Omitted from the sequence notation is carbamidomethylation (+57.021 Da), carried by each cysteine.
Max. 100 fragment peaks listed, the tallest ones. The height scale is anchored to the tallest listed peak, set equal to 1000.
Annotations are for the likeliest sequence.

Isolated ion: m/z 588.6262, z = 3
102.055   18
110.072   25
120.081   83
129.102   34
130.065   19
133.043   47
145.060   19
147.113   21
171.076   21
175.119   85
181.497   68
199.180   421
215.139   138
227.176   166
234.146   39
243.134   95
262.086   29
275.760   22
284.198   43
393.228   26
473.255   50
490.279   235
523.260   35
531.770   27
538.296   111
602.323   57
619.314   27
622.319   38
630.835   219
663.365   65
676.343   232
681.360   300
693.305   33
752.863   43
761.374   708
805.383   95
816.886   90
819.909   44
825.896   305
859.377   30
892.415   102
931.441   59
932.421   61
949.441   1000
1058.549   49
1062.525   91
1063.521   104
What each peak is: 175.119 y1+ +R | 663.365 y5+ | 538.296 y10++ | 602.323 y11++ +Q | 630.835 y12++ +G | 681.360 y13++ +T | 761.374 y14++ +C | 825.896 y15++ +E | 243.134 b2+ +IE | 1058.549 y10-NH3+ | 622.319 y12-NH3++ | 752.863 y14-NH3++ | 816.886 y15-H2O++ | 215.139 a2+ | 262.086 internal CT | 102.055 immonium E | 120.081 immonium F | 133.043 immonium C(cam)
Assignment: IECTGQGAGARPPFFR
Probability correct: 99%
Chemical formula: C77H118N24O22S; Calculated monoisotopic mass: 1762.8573 Da; Error: -0.3 ppm; Matched intensity: 44%; Bond coverage: 8 of 15; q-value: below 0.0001; Protein's organism: Toxoplasma gondii; Observed mass: 1762.857 Da

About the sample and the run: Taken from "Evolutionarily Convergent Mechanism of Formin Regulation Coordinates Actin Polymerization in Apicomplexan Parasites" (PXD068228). organism=Toxoplasma gondii ME49. Conditions of this sample: strain: ME49; extract: in-gel tryptic digest. The proteins underwent trypsin digestion. Acquisition was done on Orbitrap Eclipse.